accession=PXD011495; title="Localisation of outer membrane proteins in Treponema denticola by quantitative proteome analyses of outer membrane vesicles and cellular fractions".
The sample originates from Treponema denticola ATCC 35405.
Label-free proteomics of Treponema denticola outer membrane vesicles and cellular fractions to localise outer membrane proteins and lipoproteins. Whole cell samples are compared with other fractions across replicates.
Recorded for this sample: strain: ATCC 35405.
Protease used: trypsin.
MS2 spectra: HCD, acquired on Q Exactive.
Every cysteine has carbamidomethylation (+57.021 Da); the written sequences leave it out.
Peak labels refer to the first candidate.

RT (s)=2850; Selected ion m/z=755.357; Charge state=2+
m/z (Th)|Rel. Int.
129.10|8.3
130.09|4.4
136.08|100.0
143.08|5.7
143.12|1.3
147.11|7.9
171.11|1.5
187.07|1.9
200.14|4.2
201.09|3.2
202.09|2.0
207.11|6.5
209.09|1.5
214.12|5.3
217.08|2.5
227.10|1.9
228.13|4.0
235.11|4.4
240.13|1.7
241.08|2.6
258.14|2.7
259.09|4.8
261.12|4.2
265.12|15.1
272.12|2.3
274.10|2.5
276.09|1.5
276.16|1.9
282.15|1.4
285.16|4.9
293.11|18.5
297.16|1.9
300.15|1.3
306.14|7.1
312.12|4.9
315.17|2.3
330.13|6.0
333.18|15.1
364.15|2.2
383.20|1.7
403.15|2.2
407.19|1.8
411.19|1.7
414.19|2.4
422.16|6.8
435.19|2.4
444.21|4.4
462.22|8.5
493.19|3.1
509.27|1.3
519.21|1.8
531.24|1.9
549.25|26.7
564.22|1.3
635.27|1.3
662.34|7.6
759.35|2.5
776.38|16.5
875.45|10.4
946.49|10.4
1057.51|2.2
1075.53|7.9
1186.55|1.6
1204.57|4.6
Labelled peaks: 147.11: y1 +K | 276.16: y2 +E | 333.18: y3 +G | 462.22: y4 +E | 549.25: y5 +S | 662.34: y6 +I | 776.38: y7 +N | 875.45: y8 +V | 946.49: y9 +A | 1075.53: y10 +E | 1204.57: y11 +E | 143.08: b2 +AA | 306.14: b3 +Y | 435.19: b4 +E | 564.22: b5 +E | 635.27: b6 +A | 129.10: y1-H2O | 130.09: y1-NH3 | 258.14: y2-H2O | 315.17: y3-H2O | 444.21: y4-H2O | 531.24: y5-H2O | 759.35: y7-NH3 | 1057.51: y10-H2O | 1186.55: y11-H2O | 407.19: a4 | 143.12: AV-CO internal | 171.11: AV internal | 187.07: EG internal | 200.14: NI-CO internal | 201.09: EA internal | 207.11: AY-CO internal | 214.12: VN internal | 217.08: SE internal | 228.13: NI internal | 235.11: AY internal | 241.08: EE-H2O internal | 259.09: EE internal | 265.12: YE-CO internal | 274.10: SEG internal | 282.15: EAV-H2O internal | 285.16: AVN internal | 293.11: YE internal | 300.15: EAV internal | 312.12: EEA-H2O internal | 330.13: EEA internal | 364.15: AYE internal | 403.15: SEGE internal | 414.19: EAVN internal | 422.16: YEE internal | 493.19: AYEE internal | 136.08: imm. Y
Interpretation: AAYEEAVNISEGEK (0.99)
Modified residues: none
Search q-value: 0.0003
Protein: SPFH domain/Band 7 family protein (TDE_0704, Q73PU2)
Observed mass: 1508.699 Da
Order not fixed by the main ion series: none